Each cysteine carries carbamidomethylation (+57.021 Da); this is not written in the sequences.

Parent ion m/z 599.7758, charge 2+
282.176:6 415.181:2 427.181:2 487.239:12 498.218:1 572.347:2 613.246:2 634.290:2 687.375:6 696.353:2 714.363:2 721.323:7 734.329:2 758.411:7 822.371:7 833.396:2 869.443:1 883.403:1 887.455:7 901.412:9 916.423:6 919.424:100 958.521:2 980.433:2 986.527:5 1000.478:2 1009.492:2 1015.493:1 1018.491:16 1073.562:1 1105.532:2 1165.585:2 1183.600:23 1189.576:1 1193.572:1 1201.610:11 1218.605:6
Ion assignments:
m/z 734.33: y6
m/z 833.40: y7
m/z 980.43: y8
Possible identities:
1. AFM[Oxidation]VTDDDIR | 90%
Chemical formula: C50H79N13O19S; Calculated mass: 1197.5336 Da; Precursor mass error: +2.9 ppm; Intensity explained: 2%; Cleavages seen: 3 of 9; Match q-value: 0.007; Species: Mus musculus; Neutral mass: 1197.537 Da

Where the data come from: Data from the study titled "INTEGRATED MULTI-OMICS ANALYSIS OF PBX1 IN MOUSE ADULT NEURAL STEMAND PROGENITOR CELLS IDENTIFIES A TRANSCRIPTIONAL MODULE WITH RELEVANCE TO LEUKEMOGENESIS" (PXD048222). In terms of species, the sample is from Mus musculus. Digestion was done with trypsin. Tandem mass spectra were obtained on timsTOF Pro 2. Charge deconvolution was applied to those fragments whose charge was readable.